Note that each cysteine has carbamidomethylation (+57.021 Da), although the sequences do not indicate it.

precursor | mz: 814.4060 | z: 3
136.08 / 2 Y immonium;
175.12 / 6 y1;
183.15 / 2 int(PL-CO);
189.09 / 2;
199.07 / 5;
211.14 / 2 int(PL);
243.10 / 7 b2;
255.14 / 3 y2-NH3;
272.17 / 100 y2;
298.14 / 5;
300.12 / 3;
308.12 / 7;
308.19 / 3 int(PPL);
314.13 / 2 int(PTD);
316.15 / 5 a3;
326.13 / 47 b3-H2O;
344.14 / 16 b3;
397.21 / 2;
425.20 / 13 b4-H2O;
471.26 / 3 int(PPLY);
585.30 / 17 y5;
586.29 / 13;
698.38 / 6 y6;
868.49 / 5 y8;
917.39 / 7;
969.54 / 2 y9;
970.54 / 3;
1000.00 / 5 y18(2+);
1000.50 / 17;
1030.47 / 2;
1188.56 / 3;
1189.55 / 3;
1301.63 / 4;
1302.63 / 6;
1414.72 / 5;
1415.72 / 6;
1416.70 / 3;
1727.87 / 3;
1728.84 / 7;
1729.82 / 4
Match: (+27.99)-VDTVPPLYDSEDLTGIIPTDPR
How sure: tentative

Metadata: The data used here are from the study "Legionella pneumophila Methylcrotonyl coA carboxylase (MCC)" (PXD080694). Organisms in this study: Legionella pneumophila subsp. pneumophila and Legionella pneumophila subsp. pneumophila str. Philadelphia 1. The sample: strain: Philadelphia 1 (ATCC 33152); extract: StrepXT affinity purification, SDS-PAGE gel band. enzyme=trypsin. Acquisition was done on Orbitrap Exploris 240.